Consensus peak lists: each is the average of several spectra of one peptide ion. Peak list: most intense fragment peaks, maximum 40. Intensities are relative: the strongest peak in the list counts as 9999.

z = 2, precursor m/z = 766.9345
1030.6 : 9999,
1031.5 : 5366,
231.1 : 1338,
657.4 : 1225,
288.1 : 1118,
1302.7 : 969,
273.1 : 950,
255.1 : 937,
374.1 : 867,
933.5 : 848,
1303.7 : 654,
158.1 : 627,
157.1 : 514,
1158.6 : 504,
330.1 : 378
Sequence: MVGSKPLYVALAQR (0.99)
PTMs: none
Calculated mass: 1531.8545 Da
Bonds covered: 7 of 13
Ion assignments: [(1030.6, "y9"), (1031.5, "y9 isotope"), (231.1, "b2"), (657.4, "y6"), (288.1, "b3"), (1302.7, "y12"), (374.1, "y3"), (933.5, "y8"), (1303.7, "y12 isotope"), (158.1, "y1-NH3"), (157.1, "y1-H2O"), (1158.6, "y10")]

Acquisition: Sample species: Zea mays. The technique used to fragment the peptides was HCD. Expect fragment mass errors of up to 0.5 m/z.